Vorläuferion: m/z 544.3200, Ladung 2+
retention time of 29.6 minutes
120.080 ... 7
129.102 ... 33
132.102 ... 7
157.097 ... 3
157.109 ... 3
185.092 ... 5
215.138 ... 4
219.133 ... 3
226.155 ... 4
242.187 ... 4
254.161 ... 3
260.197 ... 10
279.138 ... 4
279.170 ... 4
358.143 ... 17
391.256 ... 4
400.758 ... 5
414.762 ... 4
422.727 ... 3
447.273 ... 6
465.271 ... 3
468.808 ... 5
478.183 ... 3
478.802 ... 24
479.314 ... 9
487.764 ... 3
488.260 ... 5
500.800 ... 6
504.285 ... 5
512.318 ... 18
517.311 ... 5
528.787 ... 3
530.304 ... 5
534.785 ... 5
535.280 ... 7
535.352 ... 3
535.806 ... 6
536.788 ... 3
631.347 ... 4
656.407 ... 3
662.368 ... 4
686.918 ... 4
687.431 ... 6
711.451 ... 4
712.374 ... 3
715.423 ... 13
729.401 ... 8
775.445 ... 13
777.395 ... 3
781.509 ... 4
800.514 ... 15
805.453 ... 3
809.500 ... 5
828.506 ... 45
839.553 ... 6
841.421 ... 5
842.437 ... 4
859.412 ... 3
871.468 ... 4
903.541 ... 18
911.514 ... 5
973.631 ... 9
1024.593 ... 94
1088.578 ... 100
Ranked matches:
- SPKLRQVM[Oxidation]L - very likely, 90%
PTMs: oxidation on M8; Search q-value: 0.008; Protein: Integrator complex subunit 8 (INTS8, Q75QN2); Position in protein: 604-612; Organism: Homo sapiens; Measured neutral mass: 1086.625 Da; Order taken from the database: R5-V7
Fragment assignments:
m/z 132.102: y(1)
m/z 157.097: a(2)
m/z 185.092: b(2)
m/z 215.138: y(2)-CH4SO
m/z 279.138: y(2)
m/z 500.800: y(8)(2+)
m/z 512.318: parent-CH4SO(2+)
m/z 535.806: parent-NH3(2+)
m/z 662.368: y(5)
m/z 711.451: y(6)-CH4SO
m/z 775.445: y(6)
m/z 781.509: a(7)
m/z 809.500: b(7)
m/z 903.541: y(7)

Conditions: The sample derives from Homo sapiens. The study identifies influenza B virus peptides presented by HLA-B*07:02, -B*08:01 and -B*35:01, using C1R B-lymphoblastoid cells transfected with each allele, infected with influenza B or left uninfected, and profiling HLA class I immunopeptidomes. This deposit holds the uninfected C1R.B*07:02 and C1R.B*35:01 samples, each split into 9 peptide fraction pools. Sample details: strain: C1R.B*07:02; material: B-lymphoblastoid cells; genotype: transfected with HLA-B*07:02; treatment: uninfected; extract: HLA class I peptides immunopurified with W6/32 antibody; fraction: pool 8. No enzymatic digestion preceded the measurement of these peptides. Spectra were acquired on Q Exactive.